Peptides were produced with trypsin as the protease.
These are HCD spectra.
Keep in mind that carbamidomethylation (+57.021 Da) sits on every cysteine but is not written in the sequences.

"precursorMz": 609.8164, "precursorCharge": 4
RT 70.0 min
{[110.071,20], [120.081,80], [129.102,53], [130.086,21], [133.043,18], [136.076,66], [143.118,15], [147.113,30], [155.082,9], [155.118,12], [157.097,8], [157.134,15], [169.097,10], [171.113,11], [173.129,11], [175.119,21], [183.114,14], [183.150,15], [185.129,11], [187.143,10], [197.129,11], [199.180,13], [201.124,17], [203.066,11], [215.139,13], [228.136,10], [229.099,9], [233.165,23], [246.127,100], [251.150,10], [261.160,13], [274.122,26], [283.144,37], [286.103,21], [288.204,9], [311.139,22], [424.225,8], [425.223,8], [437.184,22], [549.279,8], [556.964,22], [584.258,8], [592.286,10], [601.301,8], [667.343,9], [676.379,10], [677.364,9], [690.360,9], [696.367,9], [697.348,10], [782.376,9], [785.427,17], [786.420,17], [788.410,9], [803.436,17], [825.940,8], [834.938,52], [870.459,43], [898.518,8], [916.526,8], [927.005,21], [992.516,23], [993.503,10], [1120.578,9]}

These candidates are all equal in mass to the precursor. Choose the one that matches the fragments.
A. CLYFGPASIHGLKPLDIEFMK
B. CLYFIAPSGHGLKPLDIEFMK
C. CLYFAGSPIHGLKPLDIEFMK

B

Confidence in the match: 99%
Assigned peaks: 110.071 = imm(H), 120.081 = imm(F), 129.102 = y1-H2O+, 130.086 = y1-NH3+, 133.043 = a1+, 136.076 = imm(Y), 143.118 = int GL-CO, 147.113 = y1+, 157.134 = int IA-CO, 169.097 = int AP, 171.113 = int GL, 185.129 = int IA, 233.165 = int FI-CO, 246.127 = a2+, 261.160 = int FI, 274.122 = b2+, 283.144 = int YF-CO, 311.139 = int YF, 424.225 = int LYF, 425.223 = y3+, 437.184 = b3+, 549.279 = int PSGHGL, 556.964 = y15+++, 584.258 = b4+, 667.343 = y5+, 697.348 = b5+, 782.376 = y6+, 786.420 = y14++, 825.940 = y15-H2O++, 834.938 = y15++, 870.459 = y16++, 927.005 = y17++, 992.516 = y8+